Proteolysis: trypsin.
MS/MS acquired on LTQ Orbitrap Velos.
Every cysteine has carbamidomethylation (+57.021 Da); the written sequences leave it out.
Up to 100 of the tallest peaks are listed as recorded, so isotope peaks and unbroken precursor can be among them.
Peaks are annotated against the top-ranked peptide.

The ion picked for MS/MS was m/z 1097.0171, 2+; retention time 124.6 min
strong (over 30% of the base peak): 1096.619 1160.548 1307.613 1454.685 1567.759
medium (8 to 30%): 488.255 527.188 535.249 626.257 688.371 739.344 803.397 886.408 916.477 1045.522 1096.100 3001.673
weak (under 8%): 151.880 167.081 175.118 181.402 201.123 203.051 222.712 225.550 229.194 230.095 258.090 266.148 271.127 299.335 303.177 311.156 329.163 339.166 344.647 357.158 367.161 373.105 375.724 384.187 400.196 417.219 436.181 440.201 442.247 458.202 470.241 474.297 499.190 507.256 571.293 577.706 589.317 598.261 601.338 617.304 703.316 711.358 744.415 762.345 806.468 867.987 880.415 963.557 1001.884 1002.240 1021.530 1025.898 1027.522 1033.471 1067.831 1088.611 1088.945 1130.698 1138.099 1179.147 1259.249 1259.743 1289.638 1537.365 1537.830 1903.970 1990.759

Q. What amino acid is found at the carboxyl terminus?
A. Residue: arginine (R).

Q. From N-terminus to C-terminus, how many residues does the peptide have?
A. Its length is 19 residues.

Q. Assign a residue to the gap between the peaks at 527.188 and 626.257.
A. The spacing comes out at 99.069. That corresponds to valine (V), residue mass 99.068.

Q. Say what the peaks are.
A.
- y(12), 1454.685
- y(11), 1307.613
- y(13), 1567.759
- y(10), 1160.548
- y(6), 688.371
- y(9), 1045.522
- b(6), 626.257
- b(7), 739.344
- y(7), 803.397
- y(8), 916.477
- y(4), 488.255
- b(8), 886.408
- b(5), 527.188
- int. PCV, 357.158
- int. PCVL, 470.241
- y(9)-H2O, 1027.522
- b(9), 1033.471
- y(5), 601.338
- int. PC, 258.090
- y(3), 417.219
- a(6), 598.261
- int. PCVLF, 617.304
- b(4), 367.161
- y(2), 303.177
- y(1), 175.118
- int. PC-CO, 230.095
- y(3)-NH3, 400.196
- a(4), 339.166
- int. SI, 201.123

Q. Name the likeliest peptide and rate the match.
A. (pyro)-QSAPCVLFFDELDSIANQR
Match confidence: 99%

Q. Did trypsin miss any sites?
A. Count: 0.

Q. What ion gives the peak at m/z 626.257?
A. The ion at m/z 626.257 is b(6), corresponding to the first 6 residues (QSAPCV), charge 1+.